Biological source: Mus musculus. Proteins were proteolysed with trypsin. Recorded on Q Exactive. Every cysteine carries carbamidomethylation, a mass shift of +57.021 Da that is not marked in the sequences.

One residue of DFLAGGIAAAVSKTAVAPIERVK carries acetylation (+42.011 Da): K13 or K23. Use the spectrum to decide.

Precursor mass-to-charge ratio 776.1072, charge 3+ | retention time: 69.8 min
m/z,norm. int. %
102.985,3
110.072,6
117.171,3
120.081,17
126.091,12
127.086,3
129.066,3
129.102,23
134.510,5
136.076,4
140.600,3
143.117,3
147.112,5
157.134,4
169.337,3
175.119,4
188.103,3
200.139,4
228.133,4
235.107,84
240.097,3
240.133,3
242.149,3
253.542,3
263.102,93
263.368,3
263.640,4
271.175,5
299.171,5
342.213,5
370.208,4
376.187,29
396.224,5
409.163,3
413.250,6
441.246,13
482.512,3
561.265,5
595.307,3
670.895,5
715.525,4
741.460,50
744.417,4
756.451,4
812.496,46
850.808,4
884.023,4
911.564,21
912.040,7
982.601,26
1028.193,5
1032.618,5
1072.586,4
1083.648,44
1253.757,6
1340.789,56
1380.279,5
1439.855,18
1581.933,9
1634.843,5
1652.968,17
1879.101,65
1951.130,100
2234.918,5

The modification is assigned to K13: DFLAGGIAAAVSK[Acetyl]TAVAPIERVK. y6 at 741.460, y7 at 812.496 and y10 at 1083.648 can be explained by K13 but not by K23.

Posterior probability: 99%
Peak labels:
120.08: immonium F
126.09: immonium K(ac)-NH3
129.07: int AG
129.10: y1-H2O
143.12: immonium K(ac)
147.11: y1
228.13: int GGI
235.11: a2
242.15: int LAG
263.10: b2
299.17: int LAGG
376.19: b3
561.27: b6
670.90: y12^2
741.46: y6
812.50: y7
911.56: y8
912.04: y18^2
982.60: y9
1032.62: y21^2
1083.65: y10
1253.76: y11
1340.79: y12
1439.86: y13
1581.93: y15
1652.97: y16
1951.13: y20